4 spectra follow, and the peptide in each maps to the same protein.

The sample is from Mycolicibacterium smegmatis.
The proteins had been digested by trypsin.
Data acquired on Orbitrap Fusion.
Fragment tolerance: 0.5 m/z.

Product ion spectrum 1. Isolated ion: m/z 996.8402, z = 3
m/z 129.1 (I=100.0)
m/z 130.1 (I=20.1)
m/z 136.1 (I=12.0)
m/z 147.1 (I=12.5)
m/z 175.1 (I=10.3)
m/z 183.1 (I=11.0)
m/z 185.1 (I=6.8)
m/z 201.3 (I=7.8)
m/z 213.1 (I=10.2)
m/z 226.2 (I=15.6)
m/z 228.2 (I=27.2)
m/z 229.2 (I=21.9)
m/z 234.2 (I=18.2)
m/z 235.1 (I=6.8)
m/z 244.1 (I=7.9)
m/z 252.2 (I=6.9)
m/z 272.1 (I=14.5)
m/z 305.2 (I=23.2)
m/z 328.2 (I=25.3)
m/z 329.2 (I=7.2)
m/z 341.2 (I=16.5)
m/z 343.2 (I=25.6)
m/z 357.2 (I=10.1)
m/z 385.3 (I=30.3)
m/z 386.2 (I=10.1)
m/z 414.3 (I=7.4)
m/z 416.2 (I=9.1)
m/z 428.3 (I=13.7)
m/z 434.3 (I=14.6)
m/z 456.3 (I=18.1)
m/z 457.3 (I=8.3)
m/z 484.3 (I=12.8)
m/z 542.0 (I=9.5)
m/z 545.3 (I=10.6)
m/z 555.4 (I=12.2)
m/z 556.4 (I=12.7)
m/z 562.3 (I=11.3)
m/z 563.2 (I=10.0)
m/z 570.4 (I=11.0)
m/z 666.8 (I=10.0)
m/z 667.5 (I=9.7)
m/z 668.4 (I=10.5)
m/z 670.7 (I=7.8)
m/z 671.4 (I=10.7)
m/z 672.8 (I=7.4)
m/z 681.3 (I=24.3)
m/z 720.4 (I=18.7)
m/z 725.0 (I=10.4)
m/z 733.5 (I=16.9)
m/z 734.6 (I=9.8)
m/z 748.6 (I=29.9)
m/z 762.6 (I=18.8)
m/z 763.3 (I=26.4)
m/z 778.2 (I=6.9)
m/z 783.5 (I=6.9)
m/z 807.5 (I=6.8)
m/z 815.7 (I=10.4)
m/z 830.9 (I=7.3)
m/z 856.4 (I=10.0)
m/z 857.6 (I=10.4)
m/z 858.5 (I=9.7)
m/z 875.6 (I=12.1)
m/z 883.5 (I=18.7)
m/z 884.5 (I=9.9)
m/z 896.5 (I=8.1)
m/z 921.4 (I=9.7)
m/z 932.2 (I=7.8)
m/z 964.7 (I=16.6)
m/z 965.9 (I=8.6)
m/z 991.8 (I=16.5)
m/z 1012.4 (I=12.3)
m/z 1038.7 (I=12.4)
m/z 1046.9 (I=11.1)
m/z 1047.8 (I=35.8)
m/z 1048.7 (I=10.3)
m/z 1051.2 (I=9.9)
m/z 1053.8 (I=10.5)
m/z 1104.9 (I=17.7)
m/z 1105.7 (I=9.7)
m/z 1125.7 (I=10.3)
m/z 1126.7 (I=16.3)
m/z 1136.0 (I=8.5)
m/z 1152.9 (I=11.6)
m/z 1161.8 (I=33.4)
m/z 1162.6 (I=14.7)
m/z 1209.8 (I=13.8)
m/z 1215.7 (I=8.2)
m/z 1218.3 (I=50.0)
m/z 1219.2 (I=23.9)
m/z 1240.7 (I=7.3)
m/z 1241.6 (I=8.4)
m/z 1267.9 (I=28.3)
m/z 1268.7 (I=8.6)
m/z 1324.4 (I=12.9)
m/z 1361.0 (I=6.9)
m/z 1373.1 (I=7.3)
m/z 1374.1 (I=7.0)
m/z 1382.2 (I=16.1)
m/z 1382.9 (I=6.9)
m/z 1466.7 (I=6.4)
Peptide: VKDLVIIDGRNHYPQDLEYSAQEASK, confident, 99%
Fragment matches: 129.1 = y(1)-H2O; 228.2 = b(2); 343.2 = b(3); 305.2 = y(3); 762.6 = b(13) 2+; 720.4 = y(7); 883.5 = y(8) or y(15) 2+; 234.2 = y(2); 456.3 = b(4); 733.5 = y(13) 2+; 434.3 = y(4); 428.3 = a(4); 147.1 = y(1); 1012.4 = y(9); 555.4 = b(5); 136.1 = imm. Y; 562.3 = y(5); 545.3 = y(5)-NH3; 1053.8 = b(18) 2+; 668.4 = b(6); 1125.7 = y(10); 416.2 = y(4)-H2O; 1240.7 = y(11); 1361.0 = b(12)

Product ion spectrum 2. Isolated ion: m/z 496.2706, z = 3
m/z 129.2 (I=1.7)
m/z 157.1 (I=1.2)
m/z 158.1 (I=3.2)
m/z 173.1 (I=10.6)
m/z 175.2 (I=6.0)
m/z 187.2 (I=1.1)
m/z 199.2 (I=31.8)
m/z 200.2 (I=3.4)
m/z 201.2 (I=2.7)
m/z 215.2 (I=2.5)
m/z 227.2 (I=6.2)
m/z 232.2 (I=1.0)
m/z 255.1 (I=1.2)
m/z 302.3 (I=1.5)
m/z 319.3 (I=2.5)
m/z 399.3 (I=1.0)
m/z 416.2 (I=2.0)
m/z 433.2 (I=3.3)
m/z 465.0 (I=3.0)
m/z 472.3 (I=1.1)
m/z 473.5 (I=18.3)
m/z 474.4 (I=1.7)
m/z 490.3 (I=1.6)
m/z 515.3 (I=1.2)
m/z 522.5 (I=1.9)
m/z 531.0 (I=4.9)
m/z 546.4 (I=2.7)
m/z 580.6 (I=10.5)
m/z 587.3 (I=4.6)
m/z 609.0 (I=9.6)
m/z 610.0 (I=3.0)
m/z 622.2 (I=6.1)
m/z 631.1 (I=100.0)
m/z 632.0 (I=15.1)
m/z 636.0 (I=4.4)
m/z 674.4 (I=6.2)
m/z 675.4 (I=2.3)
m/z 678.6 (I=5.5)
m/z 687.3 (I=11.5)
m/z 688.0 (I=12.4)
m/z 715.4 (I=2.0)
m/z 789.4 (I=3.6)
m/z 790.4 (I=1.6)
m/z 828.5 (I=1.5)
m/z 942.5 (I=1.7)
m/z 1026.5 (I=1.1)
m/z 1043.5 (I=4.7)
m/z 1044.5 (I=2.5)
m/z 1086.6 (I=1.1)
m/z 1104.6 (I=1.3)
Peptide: IITVDRDQLNSGR, confident, 99%
Fragment matches: 631.1 = y(11) 2+; 199.2 = a(2); 473.5 = y(8) 2+; 687.3 = y(12) 2+; 580.6 = y(10) 2+; 674.4 = y(6); 227.2 = b(2); 175.2 = y(1); 531.0 = y(9) 2+; 1043.5 = y(9)-NH3; 789.4 = y(7); 433.2 = y(4); 158.1 = y(1)-NH3; 546.4 = y(5); 215.2 = y(2)-NH3; 1044.5 = y(9)-NH3 iso1; 319.3 = y(3); 675.4 = y(6) iso1; 790.4 = y(7) iso1; 232.2 = y(2)

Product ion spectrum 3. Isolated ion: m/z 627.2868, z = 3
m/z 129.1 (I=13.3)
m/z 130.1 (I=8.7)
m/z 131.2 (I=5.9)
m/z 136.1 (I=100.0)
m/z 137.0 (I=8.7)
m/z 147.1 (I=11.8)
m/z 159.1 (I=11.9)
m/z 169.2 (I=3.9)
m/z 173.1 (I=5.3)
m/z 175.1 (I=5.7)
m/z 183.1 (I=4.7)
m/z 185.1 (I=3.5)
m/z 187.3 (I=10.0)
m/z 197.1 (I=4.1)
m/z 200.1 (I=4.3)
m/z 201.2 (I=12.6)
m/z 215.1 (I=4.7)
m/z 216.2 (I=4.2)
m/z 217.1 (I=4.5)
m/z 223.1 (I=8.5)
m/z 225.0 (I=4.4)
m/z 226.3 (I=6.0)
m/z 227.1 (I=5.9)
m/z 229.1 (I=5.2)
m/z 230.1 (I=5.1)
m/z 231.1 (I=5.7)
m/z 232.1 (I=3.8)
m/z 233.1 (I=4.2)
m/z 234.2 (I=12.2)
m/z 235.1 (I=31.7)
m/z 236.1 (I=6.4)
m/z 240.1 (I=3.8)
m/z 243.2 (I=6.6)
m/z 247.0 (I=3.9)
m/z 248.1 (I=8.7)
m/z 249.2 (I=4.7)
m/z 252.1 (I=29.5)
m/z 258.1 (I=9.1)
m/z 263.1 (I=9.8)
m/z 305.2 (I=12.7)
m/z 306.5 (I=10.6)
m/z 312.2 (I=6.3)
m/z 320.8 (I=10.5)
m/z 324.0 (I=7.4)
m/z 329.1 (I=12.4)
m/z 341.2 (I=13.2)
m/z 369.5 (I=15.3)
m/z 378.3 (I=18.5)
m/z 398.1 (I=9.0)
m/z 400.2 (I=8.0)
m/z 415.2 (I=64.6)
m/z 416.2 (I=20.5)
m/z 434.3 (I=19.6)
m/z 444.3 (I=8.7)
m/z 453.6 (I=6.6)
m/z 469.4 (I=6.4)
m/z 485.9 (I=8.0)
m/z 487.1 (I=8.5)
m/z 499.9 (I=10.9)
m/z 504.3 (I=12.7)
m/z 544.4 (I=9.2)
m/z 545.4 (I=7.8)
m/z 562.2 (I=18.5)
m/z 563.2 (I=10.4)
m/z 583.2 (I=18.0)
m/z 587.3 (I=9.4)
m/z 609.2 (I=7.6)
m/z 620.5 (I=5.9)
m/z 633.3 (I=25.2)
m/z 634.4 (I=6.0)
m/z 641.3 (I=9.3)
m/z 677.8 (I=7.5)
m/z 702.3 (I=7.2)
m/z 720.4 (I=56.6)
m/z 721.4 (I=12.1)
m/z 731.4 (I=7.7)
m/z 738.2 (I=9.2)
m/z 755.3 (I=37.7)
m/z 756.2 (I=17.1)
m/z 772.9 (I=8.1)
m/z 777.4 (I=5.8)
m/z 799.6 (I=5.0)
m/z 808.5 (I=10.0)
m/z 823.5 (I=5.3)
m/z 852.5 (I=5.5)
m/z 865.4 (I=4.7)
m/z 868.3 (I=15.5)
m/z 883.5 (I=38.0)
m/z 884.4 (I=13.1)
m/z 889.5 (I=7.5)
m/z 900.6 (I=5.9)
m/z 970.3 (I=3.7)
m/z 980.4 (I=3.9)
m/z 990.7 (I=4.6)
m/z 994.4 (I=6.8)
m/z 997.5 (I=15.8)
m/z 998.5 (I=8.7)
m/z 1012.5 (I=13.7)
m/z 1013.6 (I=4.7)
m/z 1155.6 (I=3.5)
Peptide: NHYPQDLEYSAQEASK, confident, 99%
Fragment matches: 136.1 = imm. Y; 415.2 = b(3); 720.4 = y(7); 883.5 = y(15) 2+; 755.3 = b(6); 235.1 = b(2)-NH3; 252.1 = b(2); 633.3 = y(6); 434.3 = y(4); 562.2 = y(5); 378.3 = b(6) 2+; 756.2 = b(6) iso1; 997.5 = b(8); 868.3 = b(7); 1012.5 = y(9); 129.1 = y(1)-H2O; 305.2 = y(3); 234.2 = y(2); 721.4 = y(7) iso1; 147.1 = y(1); 320.8 = b(5) 2+; 398.1 = b(3)-NH3; 998.5 = b(8) iso1; 994.4 = y(9)-H2O; 634.4 = y(6) iso1; 1013.6 = y(9) iso1; 865.4 = y(8)-H2O; 217.1 = y(2)-NH3; 980.4 = b(8)-NH3

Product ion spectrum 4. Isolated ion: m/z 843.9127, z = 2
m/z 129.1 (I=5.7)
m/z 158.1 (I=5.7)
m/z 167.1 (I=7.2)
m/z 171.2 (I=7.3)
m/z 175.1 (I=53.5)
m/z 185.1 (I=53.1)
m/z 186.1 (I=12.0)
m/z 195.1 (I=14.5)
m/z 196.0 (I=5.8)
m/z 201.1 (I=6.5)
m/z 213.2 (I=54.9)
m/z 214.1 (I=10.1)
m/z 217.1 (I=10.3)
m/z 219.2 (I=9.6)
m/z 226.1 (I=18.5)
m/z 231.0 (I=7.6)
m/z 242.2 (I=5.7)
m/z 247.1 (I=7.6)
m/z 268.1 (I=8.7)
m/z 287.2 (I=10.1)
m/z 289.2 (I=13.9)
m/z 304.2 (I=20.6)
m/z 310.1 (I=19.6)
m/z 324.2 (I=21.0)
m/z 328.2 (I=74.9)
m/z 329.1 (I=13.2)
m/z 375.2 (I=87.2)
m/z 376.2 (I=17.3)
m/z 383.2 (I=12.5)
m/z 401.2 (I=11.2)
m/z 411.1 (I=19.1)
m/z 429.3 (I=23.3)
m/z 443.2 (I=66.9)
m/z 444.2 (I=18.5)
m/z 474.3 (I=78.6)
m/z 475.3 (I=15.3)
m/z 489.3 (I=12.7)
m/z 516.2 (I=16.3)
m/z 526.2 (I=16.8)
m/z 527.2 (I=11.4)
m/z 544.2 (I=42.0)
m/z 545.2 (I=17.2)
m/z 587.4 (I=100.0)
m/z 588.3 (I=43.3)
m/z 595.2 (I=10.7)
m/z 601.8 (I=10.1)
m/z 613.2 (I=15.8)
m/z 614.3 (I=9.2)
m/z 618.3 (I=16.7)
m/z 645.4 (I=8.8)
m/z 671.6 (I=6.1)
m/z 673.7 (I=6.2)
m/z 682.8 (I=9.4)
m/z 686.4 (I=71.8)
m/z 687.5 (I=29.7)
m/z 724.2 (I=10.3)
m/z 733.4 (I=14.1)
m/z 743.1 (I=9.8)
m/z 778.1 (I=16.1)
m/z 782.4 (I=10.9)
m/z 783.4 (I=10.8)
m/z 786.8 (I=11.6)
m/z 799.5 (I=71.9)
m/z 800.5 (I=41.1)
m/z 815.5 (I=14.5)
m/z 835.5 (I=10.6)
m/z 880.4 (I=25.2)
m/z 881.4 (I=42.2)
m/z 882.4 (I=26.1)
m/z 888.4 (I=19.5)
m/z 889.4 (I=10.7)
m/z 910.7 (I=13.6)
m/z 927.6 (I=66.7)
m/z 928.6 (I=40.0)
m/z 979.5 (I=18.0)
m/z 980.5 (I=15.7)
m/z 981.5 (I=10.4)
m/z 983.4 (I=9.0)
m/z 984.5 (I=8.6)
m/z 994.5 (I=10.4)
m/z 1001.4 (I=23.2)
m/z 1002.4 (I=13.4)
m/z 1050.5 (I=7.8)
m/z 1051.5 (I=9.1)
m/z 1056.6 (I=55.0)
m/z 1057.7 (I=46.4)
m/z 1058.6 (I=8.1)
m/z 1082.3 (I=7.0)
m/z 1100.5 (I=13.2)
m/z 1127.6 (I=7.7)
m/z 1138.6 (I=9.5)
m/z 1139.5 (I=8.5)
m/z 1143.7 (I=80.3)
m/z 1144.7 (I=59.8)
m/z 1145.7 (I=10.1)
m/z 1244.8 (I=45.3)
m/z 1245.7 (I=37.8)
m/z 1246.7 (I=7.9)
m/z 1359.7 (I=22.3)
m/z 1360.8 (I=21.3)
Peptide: DPDDTSEQLVIVAER, confident, 99%
Fragment matches: 587.4 = y(5); 375.2 = y(3); 1143.7 = y(10); 474.3 = y(4); 328.2 = b(3); 799.5 = y(7); 686.4 = y(6); 443.2 = b(4); 927.6 = y(8); 1144.7 = y(10) iso1; 1056.6 = y(9); 213.2 = b(2); 175.1 = y(1); 185.1 = a(2); 1057.7 = y(9) iso1; 1244.8 = y(11); 588.3 = y(5) iso1; 544.2 = b(5); 800.5 = y(7) iso1; 928.6 = y(8) iso1; 1245.7 = y(11) iso1; 687.5 = y(6) iso1; 1001.4 = b(9); 1359.7 = y(12); 1360.8 = y(12) iso1; 304.2 = y(2); 310.1 = b(3)-H2O; 888.4 = b(8); 444.2 = b(4) iso1; 376.2 = y(3) iso1; 545.2 = b(5) iso1; 526.2 = b(5)-H2O; 516.2 = a(5); 613.2 = b(6)-H2O; 475.3 = y(4) iso1; 195.1 = b(2)-H2O; 1002.4 = b(9) iso1; 1100.5 = b(10); 889.4 = b(8) iso1; 287.2 = y(2)-NH3; 983.4 = b(9)-H2O; 671.6 = y(12)-H2O 2+; 158.1 = y(1)-NH3

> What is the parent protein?
Long-chain-fatty-acid--AMP ligase FadD32 (fadD32, A0R618).

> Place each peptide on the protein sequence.
IITVDRDQLNSGR (363-375), VKDLVIIDGRNHYPQDLEYSAQEASK (484-509), NHYPQDLEYSAQEASK (494-509), DPDDTSEQLVIVAER (541-555).

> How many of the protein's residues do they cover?
The covered part amounts to 54 of 630 residues (9%).